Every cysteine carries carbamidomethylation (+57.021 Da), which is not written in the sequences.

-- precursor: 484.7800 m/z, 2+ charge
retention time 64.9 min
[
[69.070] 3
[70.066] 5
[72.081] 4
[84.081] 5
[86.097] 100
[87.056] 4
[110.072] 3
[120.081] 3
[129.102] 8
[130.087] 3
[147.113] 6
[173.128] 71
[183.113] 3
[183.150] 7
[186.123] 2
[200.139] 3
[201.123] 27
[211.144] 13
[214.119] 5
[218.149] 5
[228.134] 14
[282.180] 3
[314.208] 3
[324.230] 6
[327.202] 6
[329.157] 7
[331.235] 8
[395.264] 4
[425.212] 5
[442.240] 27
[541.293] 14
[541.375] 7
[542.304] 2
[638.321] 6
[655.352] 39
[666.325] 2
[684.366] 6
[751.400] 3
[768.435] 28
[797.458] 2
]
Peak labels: 329.157 -> y3 +N(-nh3)GR, 442.240 -> y4 +L, 655.352 -> y6 +NV, 768.435 -> y7 +I, 201.123 -> b2 +SI, 314.208 -> b3 +I, 425.212 -> y4-NH3, 638.321 -> y6-NH3, 183.113 -> b2-H2O, 173.128 -> a2, 186.123 -> NV-CO internal, 200.139 -> IN-CO internal, 214.119 -> NV internal, 228.134 -> IN internal, 327.202 -> INV internal, 72.081 -> imm V, 86.097 -> imm L/I, 87.056 -> imm N
Candidates, best first: {"SIINVLN(-nh3)GR": "65%"}
Observed mass: 967.545 Da

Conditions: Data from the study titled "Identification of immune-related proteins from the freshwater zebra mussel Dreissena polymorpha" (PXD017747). The origin of the sample is Dreissena polymorpha. The proteins had been digested by trypsin. MS/MS acquired on Q Exactive HF.